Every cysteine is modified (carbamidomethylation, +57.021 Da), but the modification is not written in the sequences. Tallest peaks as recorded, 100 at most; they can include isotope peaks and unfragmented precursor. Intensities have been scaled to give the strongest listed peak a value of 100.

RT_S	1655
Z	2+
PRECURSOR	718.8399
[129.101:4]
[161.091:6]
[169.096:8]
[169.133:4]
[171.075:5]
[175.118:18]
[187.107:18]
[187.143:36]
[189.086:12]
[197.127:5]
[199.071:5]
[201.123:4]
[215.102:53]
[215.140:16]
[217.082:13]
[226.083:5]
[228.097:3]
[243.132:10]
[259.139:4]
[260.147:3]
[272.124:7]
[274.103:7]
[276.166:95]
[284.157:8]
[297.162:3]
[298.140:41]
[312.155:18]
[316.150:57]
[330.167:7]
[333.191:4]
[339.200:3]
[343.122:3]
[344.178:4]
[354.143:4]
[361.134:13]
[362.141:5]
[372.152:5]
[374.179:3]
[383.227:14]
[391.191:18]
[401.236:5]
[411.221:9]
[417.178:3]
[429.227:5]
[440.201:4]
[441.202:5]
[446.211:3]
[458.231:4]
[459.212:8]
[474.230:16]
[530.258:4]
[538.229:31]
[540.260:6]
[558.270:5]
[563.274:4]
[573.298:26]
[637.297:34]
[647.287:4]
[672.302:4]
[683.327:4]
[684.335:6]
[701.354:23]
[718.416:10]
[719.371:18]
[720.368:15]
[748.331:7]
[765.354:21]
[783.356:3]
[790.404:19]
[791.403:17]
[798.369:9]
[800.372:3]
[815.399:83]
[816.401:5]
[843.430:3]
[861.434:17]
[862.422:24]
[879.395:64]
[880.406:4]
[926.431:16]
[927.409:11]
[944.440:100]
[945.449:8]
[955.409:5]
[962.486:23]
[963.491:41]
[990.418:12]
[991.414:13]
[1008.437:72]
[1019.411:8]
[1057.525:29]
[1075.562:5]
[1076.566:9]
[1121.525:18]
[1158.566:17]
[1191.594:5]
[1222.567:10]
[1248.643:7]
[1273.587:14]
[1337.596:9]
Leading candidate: VDTLENQVM(+15.99)DTR (prob. 99%)
PTMs: oxidation on M9; Monoisotopic mass: 1435.6613 Da; Precursor error: +2.7 ppm; Matched intensity: 71%; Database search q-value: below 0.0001; From protein: Glutathione S-transferase Mu 3 (Gstm3, P19639); Residues: 97-108; Order not shown by the fragments: none
Peak labels:
175.118  y1
276.166  y2
391.191  y3
538.229  y4
637.297  y5
765.354  y6
879.395  y7
440.201  y7 2+
1008.437  y8
1121.525  y9
1222.567  y10
1337.596  y11
215.102  b2
316.150  b3
429.227  b4
558.270  b5
800.372  b7
259.139  y2-NH3
474.230  y4-CH4SO
573.298  y5-CH4SO
701.354  y6-CH4SO
748.331  y6-NH3
374.179  y6-H2O 2+
815.399  y7-CH4SO
944.440  y8-CH4SO
990.418  y8-H2O
991.414  y8-NH3
1057.525  y9-CH4SO
1158.566  y10-CH4SO
298.140  b3-H2O
411.221  b4-H2O
540.260  b5-H2O
783.356  b7-NH3
187.107  a2
401.236  a4
187.143  internal TL-CO
189.086  internal DT-CO
197.127  internal TL-H2O
199.071  internal DT-H2O
215.140  internal TL
217.082  internal DT
243.132  internal LE
312.155  internal DTL-H2O
330.167  internal DTL
344.178  internal TLE
372.152  internal ENQ
816.401  y7-CH4SO iso1
880.406  y7 iso1
945.449  y8-CH4SO iso1

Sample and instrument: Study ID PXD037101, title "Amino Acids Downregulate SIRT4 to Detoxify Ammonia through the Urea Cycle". The analysed material came from Mus musculus. The study asks how amino acids regulate ammonia removal and shows that SIRT4 removes lysine carbamylation from ornithine transcarbamylase (OTC K307) to inactivate it. These two runs are carbamyl-lysine-enriched peptide analyses of mouse liver, used to screen for carbamylated proteins. Sample conditions: material: liver; extract: carbamyl-lysine peptide immunoenrichment. Protein digestion was performed with trypsin. Acquisition details: instrument Orbitrap Fusion Lumos, fragmentation HCD.